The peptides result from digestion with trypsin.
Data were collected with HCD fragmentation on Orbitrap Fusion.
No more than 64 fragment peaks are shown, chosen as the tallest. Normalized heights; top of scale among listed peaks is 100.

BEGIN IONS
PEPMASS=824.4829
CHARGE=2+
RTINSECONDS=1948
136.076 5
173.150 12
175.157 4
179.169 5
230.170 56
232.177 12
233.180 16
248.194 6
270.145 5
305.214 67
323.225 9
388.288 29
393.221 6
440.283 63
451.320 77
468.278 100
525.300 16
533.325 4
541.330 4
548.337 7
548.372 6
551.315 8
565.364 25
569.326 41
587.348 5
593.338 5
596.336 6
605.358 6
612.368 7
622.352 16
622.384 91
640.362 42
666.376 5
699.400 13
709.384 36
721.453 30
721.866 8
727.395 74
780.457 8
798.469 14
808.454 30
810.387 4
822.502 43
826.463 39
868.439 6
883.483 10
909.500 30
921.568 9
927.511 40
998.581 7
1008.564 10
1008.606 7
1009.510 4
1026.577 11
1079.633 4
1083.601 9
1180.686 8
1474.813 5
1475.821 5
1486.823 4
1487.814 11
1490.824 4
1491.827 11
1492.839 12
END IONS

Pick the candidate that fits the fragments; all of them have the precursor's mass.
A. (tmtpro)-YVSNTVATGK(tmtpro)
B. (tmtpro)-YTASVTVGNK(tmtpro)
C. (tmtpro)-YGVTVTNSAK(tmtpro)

Selected: B, (tmtpro)-YTASVTVGNK(tmtpro). Matching the b and y ions to the spectrum gives 3 for A, 17 for B and 4 for C.

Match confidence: 0.99
What each peak is:
- 451.320: y1
- 565.364: y2
- 622.384: y3
- 721.453: y4
- 822.502: y5
- 921.568: y6
- 1008.606: y7
- 1079.633: y8
- 1180.686: y9
- 468.278: b1
- 569.326: b2
- 640.362: b3
- 727.395: b4
- 826.463: b5
- 927.511: b6
- 1026.577: b7
- 1083.601: b8
- 548.337: y2-17
- 605.358: y3-17
- 551.315: b2-18
- 622.352: b3-18
- 709.384: b4-18
- 808.454: b5-18
- 909.500: b6-18
- 1008.564: b7-18
- 440.283: a1
- 541.330: a2
- 612.368: a3
- 699.400: a4
- 798.469: a5
- 998.581: a7
- 136.076: imm. Y
- 305.214: cleaved tag